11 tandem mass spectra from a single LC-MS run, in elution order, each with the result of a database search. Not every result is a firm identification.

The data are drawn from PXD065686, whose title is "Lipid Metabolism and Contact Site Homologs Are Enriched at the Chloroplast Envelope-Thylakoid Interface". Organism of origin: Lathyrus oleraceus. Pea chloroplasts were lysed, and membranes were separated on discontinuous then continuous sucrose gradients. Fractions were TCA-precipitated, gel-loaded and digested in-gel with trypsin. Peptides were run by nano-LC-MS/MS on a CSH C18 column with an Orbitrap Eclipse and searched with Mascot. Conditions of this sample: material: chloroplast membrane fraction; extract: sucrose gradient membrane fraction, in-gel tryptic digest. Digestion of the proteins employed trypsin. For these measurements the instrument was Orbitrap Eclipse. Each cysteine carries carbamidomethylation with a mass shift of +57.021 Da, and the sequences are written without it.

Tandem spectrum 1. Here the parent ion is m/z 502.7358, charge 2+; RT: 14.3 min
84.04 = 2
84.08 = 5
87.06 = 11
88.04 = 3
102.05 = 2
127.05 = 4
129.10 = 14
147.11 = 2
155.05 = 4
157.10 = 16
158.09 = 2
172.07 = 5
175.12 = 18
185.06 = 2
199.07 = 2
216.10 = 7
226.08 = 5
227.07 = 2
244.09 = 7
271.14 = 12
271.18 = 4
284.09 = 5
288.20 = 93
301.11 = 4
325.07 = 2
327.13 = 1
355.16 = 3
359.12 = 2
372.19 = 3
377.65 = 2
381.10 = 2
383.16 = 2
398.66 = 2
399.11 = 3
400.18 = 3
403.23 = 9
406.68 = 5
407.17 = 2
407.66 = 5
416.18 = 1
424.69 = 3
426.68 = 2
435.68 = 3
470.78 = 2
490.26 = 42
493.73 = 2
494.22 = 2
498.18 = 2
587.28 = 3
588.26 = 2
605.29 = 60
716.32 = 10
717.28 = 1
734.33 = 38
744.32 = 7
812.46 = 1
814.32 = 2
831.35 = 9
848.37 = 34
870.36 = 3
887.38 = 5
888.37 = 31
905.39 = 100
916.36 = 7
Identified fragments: y1 (175.12) | y2 (288.20) | y3 (403.23) | y4 (490.26) | y5 (605.29) | y6 (734.33) | y7 (848.37) | y7++ (424.69) | y8 (905.39) | b2 (157.10) | b3 (271.14) | b4 (400.18) | y1-NH3 (158.09) | y2-NH3 (271.18) | y5-H2O (587.28) | y5-NH3 (588.26) | y6-H2O (716.32) | y7-NH3 (831.35) | y7-NH3++ (416.18) | y8-H2O (887.38) | y8-NH3 (888.37) | b4-NH3 (383.16) | b5-NH3 (498.18) | a2 (129.10) | a4 (372.19) | precursor-H2O++ (493.73) | precursor-NH3++ (494.22) | int. GN (172.07) | int. NE-CO (216.10) | int. NE-H2O (226.08) | int. NE (244.09) | int. GNE (301.11) | int. NED (359.12) | immonium E-H2O (84.04) | immonium N (87.06) | immonium D (88.04) | immonium E (102.05)
Match: VGNEDSDLR, probability 99%
Mods: none
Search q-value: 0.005
Protein match: Ycf3-interacting protein 1 (KIW84_043333, A0A9D4XDN6)
Order not shown by the fragments: none

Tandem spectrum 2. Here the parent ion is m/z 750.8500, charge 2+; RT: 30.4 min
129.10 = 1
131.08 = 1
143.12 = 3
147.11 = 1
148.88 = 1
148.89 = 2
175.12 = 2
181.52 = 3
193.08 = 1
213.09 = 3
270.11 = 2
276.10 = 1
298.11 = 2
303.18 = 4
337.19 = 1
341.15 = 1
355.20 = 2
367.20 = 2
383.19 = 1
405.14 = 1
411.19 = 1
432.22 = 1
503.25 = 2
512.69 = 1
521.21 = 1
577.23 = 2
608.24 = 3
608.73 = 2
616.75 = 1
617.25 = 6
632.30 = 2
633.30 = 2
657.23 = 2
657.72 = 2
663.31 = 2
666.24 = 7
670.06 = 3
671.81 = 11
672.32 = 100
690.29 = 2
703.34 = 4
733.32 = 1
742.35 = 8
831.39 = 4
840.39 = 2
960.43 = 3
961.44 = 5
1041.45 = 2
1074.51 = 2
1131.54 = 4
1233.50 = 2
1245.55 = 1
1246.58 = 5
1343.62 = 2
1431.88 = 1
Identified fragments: y1 (175.12) | y2 (303.18) | y3 (432.22) | y4 (503.25) | y5 (632.30) | y6 (703.34) | y8 (961.44) | y9 (1074.51) | y10 (1131.54) | y12++ (671.81) | y12-NH3++ (663.31) | a2 (131.08) | precursor-NH3++ (742.35)
Match: GTPNGLEQ[Deamidated]AEAEQR, probability 70% or GTPN[Deamidated]GLEQAEAEQR, probability 5%
The fragments leave the site open.

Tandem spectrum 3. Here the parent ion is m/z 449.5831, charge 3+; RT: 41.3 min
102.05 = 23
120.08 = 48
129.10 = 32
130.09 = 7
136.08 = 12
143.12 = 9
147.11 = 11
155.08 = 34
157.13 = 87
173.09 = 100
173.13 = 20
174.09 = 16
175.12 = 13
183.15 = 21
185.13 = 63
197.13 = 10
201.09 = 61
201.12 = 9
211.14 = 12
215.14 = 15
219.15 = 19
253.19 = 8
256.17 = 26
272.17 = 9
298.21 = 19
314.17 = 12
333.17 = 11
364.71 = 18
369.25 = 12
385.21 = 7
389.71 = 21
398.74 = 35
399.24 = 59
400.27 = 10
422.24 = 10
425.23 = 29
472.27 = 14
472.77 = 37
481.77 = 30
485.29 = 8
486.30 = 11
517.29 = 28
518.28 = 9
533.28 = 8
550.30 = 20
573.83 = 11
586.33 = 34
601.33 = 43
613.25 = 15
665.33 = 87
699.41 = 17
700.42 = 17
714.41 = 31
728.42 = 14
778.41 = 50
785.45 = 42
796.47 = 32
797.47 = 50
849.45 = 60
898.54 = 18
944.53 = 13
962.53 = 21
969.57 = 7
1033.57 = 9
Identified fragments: y1 (147.11) | y3 (422.24) | y4 (550.30) | y5 (665.33) | y5++ (333.17) | y6 (778.41) | y6++ (389.71) | y7 (849.45) | y7++ (425.23) | y8 (962.53) | y8++ (481.77) | y9 (1033.57) | y9++ (517.29) | y10++ (573.83) | b2 (201.09) | b3 (314.17) | b4 (385.21) | y1-H2O (129.10) | y1-NH3 (130.09) | y4-CH4SO (486.30) | y4-NH3 (533.28) | y5-CH4SO (601.33) | y6-CH4SO (714.41) | y7-CH4SO (785.45) | y8-CH4SO (898.54) | y9-CH4SO (969.57) | y9-CH4SO++ (485.29) | a2 (173.09) | int. ALA (256.17) | int. IAL (298.21) | int. IALA (369.25) | immonium E (102.05)
Match: AEIALALN[Deamidated]QM[Oxidation]KK, probability 98%
Mods: deamidation on N8 and oxidation on M10
Protein match: ATP synthase subunit b', chloroplastic (KIW84_020201, A0A9D5B718)
Order not shown by the fragments: A1-E2, M10-K11

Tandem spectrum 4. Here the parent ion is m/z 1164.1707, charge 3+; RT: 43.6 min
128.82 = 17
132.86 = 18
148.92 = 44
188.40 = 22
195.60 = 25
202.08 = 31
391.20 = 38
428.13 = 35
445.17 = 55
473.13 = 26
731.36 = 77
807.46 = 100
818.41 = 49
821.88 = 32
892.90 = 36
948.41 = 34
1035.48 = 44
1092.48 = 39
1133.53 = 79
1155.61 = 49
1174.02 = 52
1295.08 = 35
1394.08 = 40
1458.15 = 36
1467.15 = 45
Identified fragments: y3 (391.20) | y6 (731.36) | y7 (818.41) | y10 (1133.53) | y16++ (892.90) | y20++ (1092.48) | y21++ (1174.02) | y23++ (1295.08) | y26++ (1467.15) | b2 (202.08) | b4 (445.17) | y17-NH3++ (948.41) | y25-H2O++ (1394.08) | y26-H2O++ (1458.15)
Match: NSDQLQESNQYN[Deamidated]GVQSTNSFDSNNSPKDESR, probability 70% or NSDQLQESNQYNGVQ[Deamidated]STNSFDSNNSPKDESR, probability 10%
The fragments leave the site open.

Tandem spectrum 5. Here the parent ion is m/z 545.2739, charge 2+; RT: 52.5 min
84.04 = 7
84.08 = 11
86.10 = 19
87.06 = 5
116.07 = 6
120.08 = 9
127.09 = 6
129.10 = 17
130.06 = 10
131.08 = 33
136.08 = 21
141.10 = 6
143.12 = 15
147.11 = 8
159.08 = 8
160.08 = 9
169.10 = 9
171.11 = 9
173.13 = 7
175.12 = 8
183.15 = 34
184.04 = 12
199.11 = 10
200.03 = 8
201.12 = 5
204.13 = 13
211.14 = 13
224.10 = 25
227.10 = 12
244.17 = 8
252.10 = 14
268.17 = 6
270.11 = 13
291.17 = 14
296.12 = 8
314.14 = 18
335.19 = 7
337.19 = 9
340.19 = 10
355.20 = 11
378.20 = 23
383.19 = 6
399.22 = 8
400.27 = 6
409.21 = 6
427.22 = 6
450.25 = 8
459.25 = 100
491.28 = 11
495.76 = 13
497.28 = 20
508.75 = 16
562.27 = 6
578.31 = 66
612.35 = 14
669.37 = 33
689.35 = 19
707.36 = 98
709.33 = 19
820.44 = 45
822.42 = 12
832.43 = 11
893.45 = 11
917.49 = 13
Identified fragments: y1 (147.11) | y2 (204.13) | y3 (291.17) | y4 (378.20) | y5 (491.28) | y6 (578.31) | y7 (707.36) | y8 (820.44) | y9 (917.49) | y9++ (459.25) | b3 (270.11) | b4 (383.19) | y1-H2O (129.10) | y7-H2O (689.35) | y9-H2O++ (450.25) | b3-H2O (252.10) | a4 (355.20) | int. SL-CO (173.13) | int. PL-CO (183.15) | int. SL (201.12) | int. PL (211.14) | int. GPL (268.17) | int. PLE (340.19) | int. PLES (427.22) | immonium E-H2O (84.04) | immonium K-NH3 (84.08) | immonium L/I (86.10)
Match: N[Deamidated]GPLESLSSGK, probability 98%
Mods: deamidation on N1
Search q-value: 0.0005
Protein match: Rho termination factor-like N-terminal domain-containing protein (KIW84_061499, A0A9D5A4I8)
Order not shown by the fragments: N1-G2

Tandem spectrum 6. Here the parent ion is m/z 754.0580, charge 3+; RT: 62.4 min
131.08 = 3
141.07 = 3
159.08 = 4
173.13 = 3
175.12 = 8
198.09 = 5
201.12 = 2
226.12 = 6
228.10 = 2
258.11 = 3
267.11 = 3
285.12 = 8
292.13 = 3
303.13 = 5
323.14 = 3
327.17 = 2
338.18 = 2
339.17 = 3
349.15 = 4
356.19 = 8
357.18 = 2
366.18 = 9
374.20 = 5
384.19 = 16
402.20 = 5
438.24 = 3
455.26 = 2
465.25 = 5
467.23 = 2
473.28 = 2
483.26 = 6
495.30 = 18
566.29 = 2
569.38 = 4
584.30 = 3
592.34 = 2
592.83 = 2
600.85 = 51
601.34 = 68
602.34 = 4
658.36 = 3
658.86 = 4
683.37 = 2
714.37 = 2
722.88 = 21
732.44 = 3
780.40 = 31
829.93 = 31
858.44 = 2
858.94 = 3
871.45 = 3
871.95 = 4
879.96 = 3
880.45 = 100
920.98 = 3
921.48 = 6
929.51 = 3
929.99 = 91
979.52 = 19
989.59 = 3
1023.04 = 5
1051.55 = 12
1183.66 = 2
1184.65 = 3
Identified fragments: y1 (175.12) | y5 (569.38) | y6 (732.44) | y8 (989.59) | y8++ (495.30) | y10++ (601.34) | y12++ (722.88) | y13++ (780.40) | y14++ (829.93) | y15++ (880.45) | y16++ (929.99) | y17++ (979.52) | y18++ (1023.04) | y19++ (1051.55) | b2 (159.08) | b4 (303.13) | b5 (402.20) | y10-H2O (1183.66) | y10-NH3 (1184.65) | y10-H2O++ (592.34) | y12-NH3++ (714.37) | y15-H2O++ (871.45) | y15-NH3++ (871.95) | y16-H2O++ (920.98) | y16-NH3++ (921.48) | b2-H2O (141.07) | b3-H2O (198.09) | b4-H2O (285.12) | b5-H2O (384.19) | b6-H2O (483.26) | b7-H2O (584.30) | b8-H2O (683.37) | a2 (131.08) | a5 (374.20) | int. VT-CO (173.13) | int. VT (201.12) | y10-H2O++ isotope (592.83)
Match: GTGSVVTVDQDPN[Deamidated]TRYPVVVR, probability 90% or GTGSVVTVDQ[Deamidated]DPNTRYPVVVR, probability 5%
The fragments leave the site open.
Mods: deamidation on N13
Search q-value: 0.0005
Protein match: Uncharacterized protein (KIW84_061780, A0A9D4W584)
Order not shown by the fragments: G1-T2, Q10-D11, P12-N13, T14-R15, P17-V20

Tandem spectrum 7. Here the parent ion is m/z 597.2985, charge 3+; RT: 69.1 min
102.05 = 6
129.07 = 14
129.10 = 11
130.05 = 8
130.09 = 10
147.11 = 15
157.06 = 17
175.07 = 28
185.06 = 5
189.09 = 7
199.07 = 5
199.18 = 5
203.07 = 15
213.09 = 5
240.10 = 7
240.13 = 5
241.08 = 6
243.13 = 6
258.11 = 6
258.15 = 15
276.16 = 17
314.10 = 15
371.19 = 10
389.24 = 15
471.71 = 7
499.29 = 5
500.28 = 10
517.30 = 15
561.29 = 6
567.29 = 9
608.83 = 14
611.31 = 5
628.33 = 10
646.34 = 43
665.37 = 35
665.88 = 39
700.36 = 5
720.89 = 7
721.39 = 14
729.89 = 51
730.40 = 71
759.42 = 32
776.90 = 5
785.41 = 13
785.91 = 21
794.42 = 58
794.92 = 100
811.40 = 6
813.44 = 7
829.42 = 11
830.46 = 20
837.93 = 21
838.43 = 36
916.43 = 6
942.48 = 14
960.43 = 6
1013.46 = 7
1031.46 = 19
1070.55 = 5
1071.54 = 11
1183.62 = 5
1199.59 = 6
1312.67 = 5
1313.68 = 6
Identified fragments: y1 (147.11) | y2 (276.16) | y3 (389.24) | y4 (517.30) | y5 (646.34) | y6 (759.42) | y7 (830.46) | y10++ (608.83) | y11++ (665.37) | y12++ (729.89) | y13++ (794.42) | y14++ (837.93) | b2 (203.07) | b8 (960.43) | b9 (1031.46) | y1-H2O (129.10) | y1-NH3 (130.09) | y2-H2O (258.15) | y4-H2O (499.29) | y4-NH3 (500.28) | y5-H2O (628.33) | y7-NH3 (813.44) | y12-H2O++ (720.89) | y13-H2O++ (785.41) | y14-NH3++ (829.42) | b2-H2O (185.06) | b3-H2O (314.10) | b8-H2O++ (471.71) | b9-H2O (1013.46) | a2 (175.07) | int. EQ-H2O (240.10) | int. EL (243.13) | int. EQ (258.11) | int. IEQ (371.19) | immonium E (102.05) | y11++ isotope (665.88) | y12++ isotope (730.40) | y13-H2O++ isotope (785.91) | y13++ isotope (794.92) | y14++ isotope (838.43)
Match: N[Deamidated]SEELRETAIEQLEK, probability 99%
Mods: deamidation on N1
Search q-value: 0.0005
Order not shown by the fragments: R6-T8

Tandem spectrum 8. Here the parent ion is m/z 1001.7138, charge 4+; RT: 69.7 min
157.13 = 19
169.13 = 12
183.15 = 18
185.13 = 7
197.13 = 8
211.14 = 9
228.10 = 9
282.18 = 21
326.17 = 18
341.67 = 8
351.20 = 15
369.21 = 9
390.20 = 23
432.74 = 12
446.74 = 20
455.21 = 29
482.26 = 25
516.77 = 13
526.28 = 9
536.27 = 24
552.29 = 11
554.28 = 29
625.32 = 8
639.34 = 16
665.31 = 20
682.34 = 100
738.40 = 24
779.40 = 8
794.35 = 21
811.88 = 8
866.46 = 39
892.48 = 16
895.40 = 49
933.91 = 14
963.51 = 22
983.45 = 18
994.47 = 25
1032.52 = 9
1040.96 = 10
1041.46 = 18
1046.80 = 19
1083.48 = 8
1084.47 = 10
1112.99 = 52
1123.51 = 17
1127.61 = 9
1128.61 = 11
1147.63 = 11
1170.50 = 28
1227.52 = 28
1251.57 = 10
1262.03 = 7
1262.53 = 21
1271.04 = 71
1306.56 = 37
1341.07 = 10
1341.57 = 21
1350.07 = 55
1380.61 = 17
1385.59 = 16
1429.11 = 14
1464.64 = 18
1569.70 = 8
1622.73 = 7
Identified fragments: y5 (536.27) | y6 (665.31) | y7 (794.35) | y8 (895.40) | y9 (994.47) | y10 (1123.51) | y11 (1251.57) | y12 (1380.61) | y14 (1622.73) | y14++ (811.88) | y16++ (933.91) | y17++ (983.45) | y18++ (1040.96) | y19++ (1084.47) | y20++ (1112.99) | y21++ (1170.50) | y22++ (1227.52) | y23++ (1271.04) | y24++ (1306.56) | y25++ (1350.07) | y26++ (1385.59) | y27++ (1429.11) | y28++ (1464.64) | y30++ (1569.70) | y30+++ (1046.80) | b2 (185.13) | b3 (282.18) | b6 (639.34) | b7 (738.40) | b8 (866.46) | b9 (963.51) | b11 (1147.63) | y23-H2O++ (1262.03) | y23-NH3++ (1262.53) | y25-H2O++ (1341.07) | y25-NH3++ (1341.57) | a2 (157.13) | int. PV-CO (169.13) | int. LP-CO (183.15) | int. PV (197.13) | int. LP (211.14) | int. PVE (326.17) | int. PLAS (369.21) | int. PVEE (455.21) | int. PVEEV (554.28) | int. PVEEVQ (682.34) | y18++ isotope (1041.46)
Match: ALPVEEVQPLASASASNDGSDVEN[Deamidated]NKEQEVTEESNTSK, probability 90% or ALPVEEVQPLASASASNDGSDVENN[Deamidated]KEQEVTEESNTSK, probability 5%
The fragments leave the site open.
Mods: deamidation on N24
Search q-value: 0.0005
Order not shown by the fragments: A1-L2, V4-E6, E23-N24, N25-K26, S34-K38

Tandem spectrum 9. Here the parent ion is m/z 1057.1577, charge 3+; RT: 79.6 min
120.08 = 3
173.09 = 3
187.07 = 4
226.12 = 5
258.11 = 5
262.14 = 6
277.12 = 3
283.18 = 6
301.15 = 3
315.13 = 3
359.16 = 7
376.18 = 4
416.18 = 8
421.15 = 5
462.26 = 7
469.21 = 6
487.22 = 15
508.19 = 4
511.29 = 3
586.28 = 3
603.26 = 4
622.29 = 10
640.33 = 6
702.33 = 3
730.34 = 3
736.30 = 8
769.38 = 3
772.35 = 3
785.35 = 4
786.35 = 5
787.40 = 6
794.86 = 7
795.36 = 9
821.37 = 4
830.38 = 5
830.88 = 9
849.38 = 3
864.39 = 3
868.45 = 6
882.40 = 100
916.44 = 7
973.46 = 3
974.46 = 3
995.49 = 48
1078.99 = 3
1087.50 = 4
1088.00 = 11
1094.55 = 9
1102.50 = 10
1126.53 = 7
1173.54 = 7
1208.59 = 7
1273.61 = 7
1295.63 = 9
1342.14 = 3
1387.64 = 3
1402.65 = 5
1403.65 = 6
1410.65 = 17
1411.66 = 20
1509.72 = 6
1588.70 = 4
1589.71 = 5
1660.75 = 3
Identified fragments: y2 (262.14) | y4 (462.26) | y5 (622.29) | y6 (785.35) | y7 (882.40) | y8 (995.49) | y9 (1094.55) | y10 (1208.59) | y11 (1295.63) | y12 (1410.65) | y13 (1509.72) | b2 (173.09) | b4 (359.16) | b5 (487.22) | b8 (769.38) | b9 (868.45) | b11 (1126.53) | b12 (1273.61) | b13 (1402.65) | b14++ (730.34) | b15 (1588.70) | b15++ (794.86) | b16++ (830.38) | b21++ (1087.50) | y7-H2O (864.39) | b3-H2O (226.12) | b5-H2O (469.21) | b15-NH3++ (786.35) | b16-H2O++ (821.37) | b21-NH3++ (1078.99) | int. AD (187.07) | int. GEA (258.11) | int. EF (277.12) | int. PGK (283.18) | int. SNV (301.15) | int. ADQ (315.13) | int. TADQ (416.18) | int. PYC (421.15) | int. PYCS (508.19) | int. PGKVE (511.29) | int. PGKVEE (640.33) | int. PYCSID (736.30) | immonium F (120.08) | b15++ isotope (795.36) | b16++ isotope (830.88) | b21++ isotope (1088.00) | b13 isotope (1403.65) | y12 isotope (1411.66) | b15 isotope (1589.71)
Match: ATADQPGKVEEFEGEAVDSNVLPYCSIDK at M+1, probability 80%

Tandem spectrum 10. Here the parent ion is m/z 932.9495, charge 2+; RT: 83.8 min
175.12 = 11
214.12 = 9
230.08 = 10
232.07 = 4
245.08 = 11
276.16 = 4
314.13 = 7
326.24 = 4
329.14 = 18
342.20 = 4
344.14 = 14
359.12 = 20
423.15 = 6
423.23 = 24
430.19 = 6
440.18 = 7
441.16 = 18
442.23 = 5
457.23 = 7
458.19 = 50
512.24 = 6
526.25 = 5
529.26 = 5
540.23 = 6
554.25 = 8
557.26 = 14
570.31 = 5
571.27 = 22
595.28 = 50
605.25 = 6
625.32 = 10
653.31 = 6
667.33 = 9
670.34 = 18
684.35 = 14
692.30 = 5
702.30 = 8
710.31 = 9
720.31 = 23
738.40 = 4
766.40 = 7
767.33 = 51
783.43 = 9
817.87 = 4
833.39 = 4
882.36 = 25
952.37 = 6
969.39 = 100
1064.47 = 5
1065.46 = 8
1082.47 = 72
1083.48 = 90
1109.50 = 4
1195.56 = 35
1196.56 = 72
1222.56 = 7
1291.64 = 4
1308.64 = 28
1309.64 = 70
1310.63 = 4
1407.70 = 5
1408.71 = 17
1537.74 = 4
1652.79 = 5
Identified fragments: y1 (175.12) | y2 (276.16) | y3 (423.23) | y5 (595.28) | y6 (710.31) | y7 (767.33) | y8 (882.36) | y9 (969.39) | y10 (1082.47) | y11 (1195.56) | y12 (1308.64) | y13 (1407.70) | b2 (214.12) | b3 (329.14) | b4 (458.19) | b5 (557.26) | b6 (670.34) | b7 (783.43) | y6-H2O (692.30) | y9-NH3 (952.37) | y10-H2O (1064.47) | y15-NH3++ (817.87) | b4-H2O (440.18) | b4-NH3 (441.16) | b5-NH3 (540.23) | b6-NH3 (653.31) | b7-NH3 (766.40) | a4 (430.19) | a5 (529.26) | int. ND (230.08) | int. DE (245.08) | int. VLL (326.24) | int. EVL (342.20) | int. DEV (344.14) | int. NDE (359.12) | int. DEVL (457.23) | y10 isotope (1083.48)
Match: VNDEVLLLSDGN[Deamidated]GDFTR, probability 99%
Mods: deamidation on N12
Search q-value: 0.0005
Protein match: Glutaredoxin-dependent peroxiredoxin (KIW84_031438, A0A9D5AXF8)
Order not shown by the fragments: V1-N2, G13-D14

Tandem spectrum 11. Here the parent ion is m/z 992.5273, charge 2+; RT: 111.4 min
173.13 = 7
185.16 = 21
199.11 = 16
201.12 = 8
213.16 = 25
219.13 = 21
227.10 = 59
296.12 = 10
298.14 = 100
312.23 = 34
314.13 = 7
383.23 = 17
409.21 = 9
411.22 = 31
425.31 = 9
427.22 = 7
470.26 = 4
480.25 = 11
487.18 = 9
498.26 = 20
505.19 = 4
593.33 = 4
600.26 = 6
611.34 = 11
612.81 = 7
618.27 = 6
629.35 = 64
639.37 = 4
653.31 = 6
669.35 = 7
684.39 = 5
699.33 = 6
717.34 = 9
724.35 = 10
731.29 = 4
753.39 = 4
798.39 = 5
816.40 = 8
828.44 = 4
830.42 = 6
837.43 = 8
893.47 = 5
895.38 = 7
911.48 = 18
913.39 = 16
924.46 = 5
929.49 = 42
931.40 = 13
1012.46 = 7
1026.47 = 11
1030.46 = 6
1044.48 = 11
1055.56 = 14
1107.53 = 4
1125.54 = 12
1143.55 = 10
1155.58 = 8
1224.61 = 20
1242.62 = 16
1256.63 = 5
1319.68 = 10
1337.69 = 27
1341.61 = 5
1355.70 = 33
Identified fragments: y2 (219.13) | y6 (629.35) | y10 (1055.56) | b2 (213.16) | b3 (312.23) | b4 (425.31) | b7 (684.39) | b9 (828.44) | b10 (929.49) | b12 (1155.58) | b13 (1242.62) | b14 (1355.70) | y2-H2O (201.12) | y6-H2O (611.34) | b10-H2O (911.48) | b13-H2O (1224.61) | b14-H2O (1337.69) | a2 (185.16) | int. TP (199.11) | int. PE (227.10) | int. PES-H2O (296.12) | int. PEA (298.14) | int. PES (314.13) | int. LPEA (411.22) | int. PESL (427.22) | int. PEALS (498.26) | int. PESLPE (653.31)
Match: VIVLN[Deamidated]GSSGTPESLPEALSI, probability 95%
Mods: deamidation on N5
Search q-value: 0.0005
Order not shown by the fragments: V1-I2, N5-S7, S8-G9, P11-E12, P15-L18, S19-I20